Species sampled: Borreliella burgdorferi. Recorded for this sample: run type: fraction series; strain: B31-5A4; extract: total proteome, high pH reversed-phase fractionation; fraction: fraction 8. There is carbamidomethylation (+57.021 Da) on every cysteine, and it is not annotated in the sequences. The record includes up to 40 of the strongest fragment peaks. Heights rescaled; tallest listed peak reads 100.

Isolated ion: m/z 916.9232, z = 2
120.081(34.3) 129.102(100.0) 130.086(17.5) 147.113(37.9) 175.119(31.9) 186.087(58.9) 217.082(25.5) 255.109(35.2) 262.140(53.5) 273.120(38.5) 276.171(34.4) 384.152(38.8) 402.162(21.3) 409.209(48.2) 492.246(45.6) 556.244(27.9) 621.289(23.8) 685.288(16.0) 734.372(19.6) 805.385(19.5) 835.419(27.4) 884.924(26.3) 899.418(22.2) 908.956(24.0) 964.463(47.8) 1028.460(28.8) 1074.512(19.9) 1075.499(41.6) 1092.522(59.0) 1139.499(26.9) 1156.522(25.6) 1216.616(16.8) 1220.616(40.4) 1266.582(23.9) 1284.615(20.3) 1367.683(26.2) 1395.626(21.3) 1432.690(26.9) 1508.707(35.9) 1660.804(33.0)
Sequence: ANSEFKQETLEM(+15.99)FDK - 0.99
Modifications: oxidation on M12; Elemental formula: C79H121N19O29S; Bonds covered: 12 of 14; Observed mass: 1831.832 Da; Residues whose order the peaks leave open: A1-N2, T9-L10
Ions assigned:
147.113 → y1 +K
262.140 → y2 +D
409.209 → y3 +F
556.244 → y4 +M(+15.99)
685.288 → y5 +E
899.418 → y7 +TL
1028.460 → y8 +E
1156.522 → y9 +Q
1284.615 → y10 +K
186.087 → b2 +AN
273.120 → b3 +S
402.162 → b4 +E
805.385 → b7 +FKQ
129.102 → y1-18
130.086 → y1-17
492.246 → y4-64
621.289 → y5-64
734.372 → y6-64
835.419 → y7-64
964.463 → y8-64
1092.522 → y9-64
1139.499 → y9-17
1220.616 → y10-64
1367.683 → y11-64
255.109 → b3-18
384.152 → b4-18
884.924 → p-64^2+
217.082 → internal SE
276.171 → internal FK
120.081 → Imm-F